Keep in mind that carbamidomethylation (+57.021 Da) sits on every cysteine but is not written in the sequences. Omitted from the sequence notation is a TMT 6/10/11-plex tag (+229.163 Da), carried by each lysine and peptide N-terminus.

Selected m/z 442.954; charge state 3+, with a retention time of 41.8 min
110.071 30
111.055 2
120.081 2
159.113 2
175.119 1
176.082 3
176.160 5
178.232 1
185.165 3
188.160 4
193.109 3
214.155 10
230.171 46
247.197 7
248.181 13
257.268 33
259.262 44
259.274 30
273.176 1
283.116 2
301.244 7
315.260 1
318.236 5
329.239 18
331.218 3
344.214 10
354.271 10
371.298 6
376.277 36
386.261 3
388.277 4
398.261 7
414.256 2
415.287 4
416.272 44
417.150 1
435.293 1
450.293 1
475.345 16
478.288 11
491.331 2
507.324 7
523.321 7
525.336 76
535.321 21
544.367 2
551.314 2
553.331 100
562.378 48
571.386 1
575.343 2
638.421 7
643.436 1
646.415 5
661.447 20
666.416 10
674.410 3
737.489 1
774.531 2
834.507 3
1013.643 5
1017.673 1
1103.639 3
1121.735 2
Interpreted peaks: y1 at 376.277 | y2 at 475.345 | y3 at 562.378 | y4 at 661.447 | y5 at 774.531 | b1 at 329.239 | b2 at 416.272 | b3 at 553.331 | b4 at 666.416 | y3-H2O at 544.367 | y3-NH3^2 at 273.176 | y4-H2O at 643.436 | b2-H2O at 398.261 | b3-H2O at 535.321 | b6-H2O at 834.507 | a1 at 301.244 | a2 at 388.277 | a3 at 525.336 | a4 at 638.421 | immonium H at 110.071 | tag ion at 230.171
Putative peptide: VSHLVSVK
Match confidence: very strong, 99%
Next best: none
PTMs: only the fixed ones | Calculated monoisotopic mass: 1325.8437 Da | Share of listed intensity explained: 66% | From protein: Large ribosomal subunit protein uL30 (rpmD, P19947) | Protein's organism: Bacillus subtilis | Observed mass: 1325.840 Da

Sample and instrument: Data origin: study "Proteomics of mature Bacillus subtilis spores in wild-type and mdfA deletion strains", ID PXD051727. Derived from Bacillus subtilis PY79. Proteolysis: trypsin. Run on Orbitrap Fusion.